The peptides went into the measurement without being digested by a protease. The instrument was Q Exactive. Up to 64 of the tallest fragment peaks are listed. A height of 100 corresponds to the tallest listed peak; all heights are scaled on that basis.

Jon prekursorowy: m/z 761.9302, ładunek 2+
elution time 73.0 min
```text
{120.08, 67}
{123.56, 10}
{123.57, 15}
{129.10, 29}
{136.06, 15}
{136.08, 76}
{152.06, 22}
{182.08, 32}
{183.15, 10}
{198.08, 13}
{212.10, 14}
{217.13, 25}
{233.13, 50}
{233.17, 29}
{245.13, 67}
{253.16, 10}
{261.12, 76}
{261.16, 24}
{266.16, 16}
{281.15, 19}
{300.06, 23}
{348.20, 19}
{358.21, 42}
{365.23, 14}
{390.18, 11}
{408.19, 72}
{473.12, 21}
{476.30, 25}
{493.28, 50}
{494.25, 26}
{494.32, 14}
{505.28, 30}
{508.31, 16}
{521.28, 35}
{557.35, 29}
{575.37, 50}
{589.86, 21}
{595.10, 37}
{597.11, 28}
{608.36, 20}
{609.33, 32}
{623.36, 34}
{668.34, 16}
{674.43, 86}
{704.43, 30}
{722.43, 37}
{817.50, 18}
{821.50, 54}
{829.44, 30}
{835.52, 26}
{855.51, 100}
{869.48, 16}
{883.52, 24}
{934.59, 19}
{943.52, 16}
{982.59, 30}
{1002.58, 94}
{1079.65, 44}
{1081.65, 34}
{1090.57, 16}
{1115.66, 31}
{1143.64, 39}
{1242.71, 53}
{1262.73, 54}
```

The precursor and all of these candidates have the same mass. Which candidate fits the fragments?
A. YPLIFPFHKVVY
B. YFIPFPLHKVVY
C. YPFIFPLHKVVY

Candidate C. Matched b and y ions per candidate: 7 for A, 9 for B and 13 for C.

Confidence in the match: 0.99
Annotated peaks:
120.08 → immonium F
136.08 → immonium Y
182.08 → y1
217.13 → int(PF-CO)
233.13 → a2
233.17 → int(FI-CO)
245.13 → int(PF)
261.12 → b2
261.16 → int(FI)
266.16 → int(HK)
281.15 → y2
348.20 → int(PLH)
358.21 → int(PFI)
365.23 → int(HKV)
390.18 → b3-H2O
408.19 → b3
476.30 → int(PLHK)
493.28 → y8-NH3++
505.28 → int(PFIF)
508.31 → y4
521.28 → b4
575.37 → int(PLHKV)
623.36 → y10-NH3++
668.34 → b5
674.43 → int(PLHKVV)
855.51 → y7
1002.58 → y8
1115.66 → y9
1143.64 → b9
1242.71 → b10
1262.73 → y10